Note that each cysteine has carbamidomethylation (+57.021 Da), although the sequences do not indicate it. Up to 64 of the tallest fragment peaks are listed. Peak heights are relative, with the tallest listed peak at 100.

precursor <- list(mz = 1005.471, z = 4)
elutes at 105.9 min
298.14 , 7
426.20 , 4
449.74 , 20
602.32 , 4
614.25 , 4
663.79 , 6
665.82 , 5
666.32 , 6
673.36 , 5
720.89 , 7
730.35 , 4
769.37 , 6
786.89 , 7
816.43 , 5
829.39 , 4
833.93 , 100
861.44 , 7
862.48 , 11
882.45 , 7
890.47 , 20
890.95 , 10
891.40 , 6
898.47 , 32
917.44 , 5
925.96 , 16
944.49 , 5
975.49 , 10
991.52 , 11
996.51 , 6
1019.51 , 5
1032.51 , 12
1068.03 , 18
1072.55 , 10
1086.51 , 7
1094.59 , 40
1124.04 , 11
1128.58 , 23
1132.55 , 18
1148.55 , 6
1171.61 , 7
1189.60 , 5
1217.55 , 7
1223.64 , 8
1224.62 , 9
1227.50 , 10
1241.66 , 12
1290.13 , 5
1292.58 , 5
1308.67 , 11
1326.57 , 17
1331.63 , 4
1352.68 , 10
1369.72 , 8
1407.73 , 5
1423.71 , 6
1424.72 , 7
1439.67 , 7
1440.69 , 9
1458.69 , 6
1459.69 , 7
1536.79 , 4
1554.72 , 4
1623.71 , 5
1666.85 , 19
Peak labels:
ion	m/z
b11++	614.25
b12++	663.79
y7	816.43
y15++	861.44
y16-NH3++	917.44
y16++	925.96
y8	944.49
y17++	975.49
y18++	1032.51
y19++	1068.03
y9	1072.55
y20-NH3++	1124.04
y20++	1132.55
y10	1171.61
b11	1227.50
y23++	1290.13
y11	1308.67
b12	1326.57
y12	1407.73
b13	1439.67
y13	1536.79
b15-H2O	1623.71
Leading candidate: DLGMMIHEQGDVIDSIEANVENAEVHVQQANQQLSR isolated at M+1
Posterior probability: 0.90
Elemental formula: C166H269N51O61S2
Monoisotopic mass: 4016.8956 Da
From protein: Syntaxin-7 (STX7, O15400)
Residues: 191-226
Order taken from the database: D1-D11, D14-I16, N22-A23, A30-R36

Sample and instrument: In terms of species, the sample is from Homo sapiens. Protein digestion was performed with trypsin. Spectra were acquired by HCD fragmentation.